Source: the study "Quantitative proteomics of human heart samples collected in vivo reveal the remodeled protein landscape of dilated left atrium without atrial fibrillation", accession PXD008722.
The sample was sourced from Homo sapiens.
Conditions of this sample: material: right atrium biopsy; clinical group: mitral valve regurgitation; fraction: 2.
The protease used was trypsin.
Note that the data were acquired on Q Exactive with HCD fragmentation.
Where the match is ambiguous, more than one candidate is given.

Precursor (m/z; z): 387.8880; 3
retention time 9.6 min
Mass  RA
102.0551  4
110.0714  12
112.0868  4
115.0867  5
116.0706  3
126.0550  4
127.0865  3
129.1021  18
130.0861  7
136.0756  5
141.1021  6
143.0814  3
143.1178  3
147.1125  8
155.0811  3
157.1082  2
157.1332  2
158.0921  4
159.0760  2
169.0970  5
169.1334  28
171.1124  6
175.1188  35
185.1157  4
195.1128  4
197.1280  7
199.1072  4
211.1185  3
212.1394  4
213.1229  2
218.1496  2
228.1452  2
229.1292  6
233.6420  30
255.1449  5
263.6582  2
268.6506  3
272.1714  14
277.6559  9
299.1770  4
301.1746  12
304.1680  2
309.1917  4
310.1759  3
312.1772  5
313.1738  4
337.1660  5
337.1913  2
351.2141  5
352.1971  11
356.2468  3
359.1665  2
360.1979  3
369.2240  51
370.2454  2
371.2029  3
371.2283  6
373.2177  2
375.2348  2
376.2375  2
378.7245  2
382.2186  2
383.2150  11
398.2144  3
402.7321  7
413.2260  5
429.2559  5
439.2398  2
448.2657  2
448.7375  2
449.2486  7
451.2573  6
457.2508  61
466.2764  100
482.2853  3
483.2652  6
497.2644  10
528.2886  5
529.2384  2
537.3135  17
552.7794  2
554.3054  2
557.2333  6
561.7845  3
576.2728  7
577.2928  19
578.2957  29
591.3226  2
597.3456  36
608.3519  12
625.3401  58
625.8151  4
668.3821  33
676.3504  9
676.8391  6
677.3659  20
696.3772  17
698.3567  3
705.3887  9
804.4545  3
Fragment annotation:
175.1188	y1 +R
272.1714	y2 +P
369.2240	y3 +P
185.1157	y3++
466.2764	y4 +P
233.6420	y4++
537.3135	y5 +A
608.3519	y6 +A
312.1772	y10+++
228.1452	b2 +AR
457.2508	b5 +ATG
229.1292	b5++
554.3054	b6 +P
277.6559	b6++
625.3401	b7 +A
313.1738	b7++
696.3772	b8 +A
157.1082	y1-H2O
158.0921	y1-NH3
255.1449	y2-NH3
351.2141	y3-H2O
352.1971	y3-NH3
448.2657	y4-H2O
449.2486	y4-NH3
591.3226	y6-NH3
211.1185	b2-NH3
439.2398	b5-H2O
268.6506	b6-H2O++
304.1680	b7-H2O++
429.2559	a5
597.3456	a7
668.3821	a8
115.0867	int. AA-CO
127.0865	int. GP-CO
141.1021	int. PA-CO
143.0814	int. AA
155.0811	int. GP
159.0760	int. TG
169.0970	int. PA
195.1128	int. PP
112.0868	Imm-R-NH3
Interpretation: ARATGPAAPPPR (very strong, 99%)
Precursor error: +0.6 ppm
Backbone bonds with an ion: 8 of 11
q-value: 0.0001
From protein: Synemin (SYNM, O15061)
Position in protein: 168-179
Species: Homo sapiens
Residues whose order the peaks leave open: A1-R2, A3-G5